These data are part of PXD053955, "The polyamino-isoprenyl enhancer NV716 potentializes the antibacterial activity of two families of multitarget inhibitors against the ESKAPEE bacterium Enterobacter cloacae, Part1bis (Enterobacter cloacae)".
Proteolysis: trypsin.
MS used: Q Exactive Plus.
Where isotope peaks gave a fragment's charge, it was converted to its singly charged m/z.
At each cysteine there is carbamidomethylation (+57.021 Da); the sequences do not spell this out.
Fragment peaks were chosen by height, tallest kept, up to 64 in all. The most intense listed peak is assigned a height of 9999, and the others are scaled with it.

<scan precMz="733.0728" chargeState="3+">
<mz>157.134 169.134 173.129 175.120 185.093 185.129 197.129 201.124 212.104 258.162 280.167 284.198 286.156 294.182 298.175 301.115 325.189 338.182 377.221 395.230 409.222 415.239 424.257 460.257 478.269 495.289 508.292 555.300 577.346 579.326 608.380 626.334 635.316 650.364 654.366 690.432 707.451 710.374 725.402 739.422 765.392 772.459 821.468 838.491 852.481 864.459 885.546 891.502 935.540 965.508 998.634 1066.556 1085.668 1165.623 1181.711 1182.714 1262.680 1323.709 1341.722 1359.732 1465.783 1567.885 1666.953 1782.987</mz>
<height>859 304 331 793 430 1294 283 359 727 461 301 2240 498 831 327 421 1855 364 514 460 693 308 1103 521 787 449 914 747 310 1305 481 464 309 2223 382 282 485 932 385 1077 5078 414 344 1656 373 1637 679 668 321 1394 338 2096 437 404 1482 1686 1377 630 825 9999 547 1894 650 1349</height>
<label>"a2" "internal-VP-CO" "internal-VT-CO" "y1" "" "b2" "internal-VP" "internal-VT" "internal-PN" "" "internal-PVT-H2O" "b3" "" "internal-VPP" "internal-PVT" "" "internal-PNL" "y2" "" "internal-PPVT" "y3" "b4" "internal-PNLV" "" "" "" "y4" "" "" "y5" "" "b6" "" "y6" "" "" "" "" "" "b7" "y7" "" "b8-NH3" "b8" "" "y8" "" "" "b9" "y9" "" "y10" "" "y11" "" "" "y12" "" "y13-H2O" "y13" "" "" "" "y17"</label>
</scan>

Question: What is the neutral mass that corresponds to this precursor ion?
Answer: Multiplying (m/z − 1.00728) by 3 gives a neutral mass of 2196.197 Da.

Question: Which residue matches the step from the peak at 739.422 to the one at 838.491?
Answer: Gap: 99.069 | Match: valine (V) | Residue mass: 99.068

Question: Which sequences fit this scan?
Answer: AIVMPNLVPPVTTVDAAVAYR
Confidence: 99%

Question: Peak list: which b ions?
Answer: b2, b3, b4, b6, b7, b8 and b9.

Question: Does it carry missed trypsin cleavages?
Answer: No missed cleavages.

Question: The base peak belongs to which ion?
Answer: At m/z 1359.732 the ion is y13, which denotes the last 13 residues (PPVTTVDAAVAYR), charge 1+.